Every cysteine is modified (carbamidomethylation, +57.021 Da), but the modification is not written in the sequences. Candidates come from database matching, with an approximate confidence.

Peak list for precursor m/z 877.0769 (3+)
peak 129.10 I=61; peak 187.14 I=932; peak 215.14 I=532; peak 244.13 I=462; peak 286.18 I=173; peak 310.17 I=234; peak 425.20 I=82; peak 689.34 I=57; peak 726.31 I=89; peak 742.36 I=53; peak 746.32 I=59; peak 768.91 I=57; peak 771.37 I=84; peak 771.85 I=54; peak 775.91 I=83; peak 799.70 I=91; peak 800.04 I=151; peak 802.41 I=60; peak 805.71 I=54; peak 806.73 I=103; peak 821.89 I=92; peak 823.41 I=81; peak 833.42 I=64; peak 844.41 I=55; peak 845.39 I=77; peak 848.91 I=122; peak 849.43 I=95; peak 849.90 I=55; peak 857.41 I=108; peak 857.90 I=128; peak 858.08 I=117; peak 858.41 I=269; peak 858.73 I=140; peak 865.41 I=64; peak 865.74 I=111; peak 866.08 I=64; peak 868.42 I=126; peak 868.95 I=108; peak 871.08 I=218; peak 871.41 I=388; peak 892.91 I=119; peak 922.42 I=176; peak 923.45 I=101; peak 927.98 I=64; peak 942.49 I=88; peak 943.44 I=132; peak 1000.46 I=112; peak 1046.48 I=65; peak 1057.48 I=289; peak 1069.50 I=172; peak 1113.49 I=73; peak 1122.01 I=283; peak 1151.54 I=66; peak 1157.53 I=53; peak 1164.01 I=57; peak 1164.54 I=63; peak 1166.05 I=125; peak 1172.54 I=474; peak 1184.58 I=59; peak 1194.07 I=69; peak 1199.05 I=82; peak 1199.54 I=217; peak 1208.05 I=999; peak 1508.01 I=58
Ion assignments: 310.17: y2+ +YK, 425.20: y3+ +D, 726.31: y5+ +WD, 922.42: y7+ +PV, 1069.50: y8+ +F, 771.37: y12++, 821.89: y13++ +T, 857.41: y14++ +A, 892.91: y15++ +A, 943.44: y16++ +T, 1000.46: y17++ +N, 1057.48: y18++ +N, 1122.01: y19++ +E, 1172.54: y20++ +T, 1208.05: y21++ +A, 215.14: b2+ +TL, 286.18: b3+ +A, 845.39: b8+, 129.10: y1-H2O+, 1113.49: y19-NH3++, 1164.01: y20-NH3++, 1199.05: y21-H2O++, 1199.54: y21-NH3++, 771.85: b15-H2O++, 1151.54: b21-H2O++, 187.14: a2+, 871.08: precursor-H2O+++, 871.41: precursor-NH3+++, 244.13: internal-TAA
Best hit: TLATENNTAATRNSDFPVWDDYK
Est. probability: 99%
PTMs: none | Molecular formula: C114H169N31O41 | Calculated monoisotopic mass: 2628.2092 Da | Share of listed intensity explained: 69%

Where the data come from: Sample details: run type: standard. Fragmentation = HCD. Sample: chemically synthesised peptides.